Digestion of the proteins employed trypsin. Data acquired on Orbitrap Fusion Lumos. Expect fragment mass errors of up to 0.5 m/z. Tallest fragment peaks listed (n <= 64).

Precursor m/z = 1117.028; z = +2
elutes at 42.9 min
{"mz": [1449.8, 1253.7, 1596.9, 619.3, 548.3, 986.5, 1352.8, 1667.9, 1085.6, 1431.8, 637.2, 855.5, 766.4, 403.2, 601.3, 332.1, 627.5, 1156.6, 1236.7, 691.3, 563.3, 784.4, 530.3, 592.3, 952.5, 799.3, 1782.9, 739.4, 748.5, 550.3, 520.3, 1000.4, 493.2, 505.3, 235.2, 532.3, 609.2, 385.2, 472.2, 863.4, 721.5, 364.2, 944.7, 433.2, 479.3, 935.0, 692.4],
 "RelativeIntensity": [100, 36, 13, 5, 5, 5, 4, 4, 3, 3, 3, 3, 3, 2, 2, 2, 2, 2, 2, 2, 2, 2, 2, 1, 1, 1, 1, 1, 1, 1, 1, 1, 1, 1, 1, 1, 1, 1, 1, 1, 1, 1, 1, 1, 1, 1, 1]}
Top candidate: SFTDDAFPVPAVMYELSSTR, probability 99%
Calculated mass: 2232.0409 Da
Share of listed intensity explained: 82%
Cleavages seen: 10 of 19
Peaks accounted for:
y7 855.5
y8 986.5
y9 1085.6
y10 1156.6
y11 1253.7
y11++ 627.5
y12 1352.8
y13 1449.8
y14 1596.9
y15 1667.9
b2 235.2
b6 637.2
y13-H2O 1431.8
b5-H2O 548.3
b6-H2O 619.3
b7-H2O 766.4
b8-H2O 863.4